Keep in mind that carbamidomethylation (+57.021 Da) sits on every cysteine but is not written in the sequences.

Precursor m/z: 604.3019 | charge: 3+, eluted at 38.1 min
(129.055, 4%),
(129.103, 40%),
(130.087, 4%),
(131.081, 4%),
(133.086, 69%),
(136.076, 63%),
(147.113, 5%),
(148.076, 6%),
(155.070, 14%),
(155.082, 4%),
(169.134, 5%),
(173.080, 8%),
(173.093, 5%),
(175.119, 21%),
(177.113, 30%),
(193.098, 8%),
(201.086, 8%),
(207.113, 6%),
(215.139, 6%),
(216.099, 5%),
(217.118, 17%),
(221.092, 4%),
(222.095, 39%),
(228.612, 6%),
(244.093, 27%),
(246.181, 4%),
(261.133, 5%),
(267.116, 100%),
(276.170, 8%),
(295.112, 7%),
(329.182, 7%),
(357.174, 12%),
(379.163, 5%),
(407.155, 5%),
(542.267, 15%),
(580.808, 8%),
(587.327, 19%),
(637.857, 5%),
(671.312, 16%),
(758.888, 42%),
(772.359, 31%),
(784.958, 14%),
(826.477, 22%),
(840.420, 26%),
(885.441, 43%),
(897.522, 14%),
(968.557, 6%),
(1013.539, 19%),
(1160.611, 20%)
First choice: MYGGEIFKLTEHTER [90%]
Modified residues: none
Precursor mass error: +6.6 ppm
Bond coverage: 9 of 14
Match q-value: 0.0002
Organism: Caulobacter vibrioides
Residues whose order the peaks leave open: G3-I6, H12-E14
Assignments:
Imm-Y: 136.076
y1: 175.119
YG-CO internal: 193.098
LT internal: 215.139
YG internal: 221.092
GGE internal: 244.093
a2: 267.116
FK internal: 276.170
b2: 295.112
GGEI internal: 357.174
YGGE internal: 407.155
y4: 542.267
y9²⁺: 580.808
y5: 671.312
y13²⁺: 758.888
y6: 772.359
y14²⁺: 840.420
y7: 885.441
y8: 1013.539
y9: 1160.611

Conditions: The analysed material came from Caulobacter vibrioides. The sample: strain: NA1000 derivative; material: cells; extract: anti-FLAG co-immunoprecipitation after formaldehyde crosslinking. Digest: trypsin. For these measurements the instrument was Q Exactive Plus and fragmentation was done by HCD.